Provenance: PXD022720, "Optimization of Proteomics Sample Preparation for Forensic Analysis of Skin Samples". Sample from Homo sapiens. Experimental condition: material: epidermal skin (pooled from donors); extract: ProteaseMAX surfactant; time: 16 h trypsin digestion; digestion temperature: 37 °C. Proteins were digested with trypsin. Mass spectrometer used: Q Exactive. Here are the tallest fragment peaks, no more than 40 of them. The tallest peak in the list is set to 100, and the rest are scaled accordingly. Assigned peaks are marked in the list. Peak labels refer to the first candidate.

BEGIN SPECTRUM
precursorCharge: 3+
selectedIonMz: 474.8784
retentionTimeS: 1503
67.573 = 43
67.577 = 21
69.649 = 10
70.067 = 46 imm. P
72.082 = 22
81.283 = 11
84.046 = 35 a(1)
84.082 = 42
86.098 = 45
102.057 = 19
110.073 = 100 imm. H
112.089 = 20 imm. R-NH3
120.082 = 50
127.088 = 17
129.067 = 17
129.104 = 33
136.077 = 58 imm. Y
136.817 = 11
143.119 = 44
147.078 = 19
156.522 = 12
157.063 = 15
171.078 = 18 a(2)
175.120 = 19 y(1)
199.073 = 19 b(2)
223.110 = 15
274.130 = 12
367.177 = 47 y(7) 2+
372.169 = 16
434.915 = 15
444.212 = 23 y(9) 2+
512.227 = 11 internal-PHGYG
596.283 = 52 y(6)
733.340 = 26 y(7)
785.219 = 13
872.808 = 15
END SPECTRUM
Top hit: [Gln->pyro-Glu]-QSSSYGPHGYGSGR
How sure: 90%
Could also be: none in contention
PTMs: cyclisation to pyroglutamate on the N-terminus
Calculated monoisotopic mass: 1421.5960 Da
Error: +12.2 ppm
Cleavages seen: 5 of 13
From protein: Hornerin (HRNR, Q86YZ3)
Residues: 554-567
Organism: Homo sapiens
Neutral mass: 1421.613 Da
Order not fixed by the main ion series: Q1-S2, S3-Y5, G6-P7, G9-G13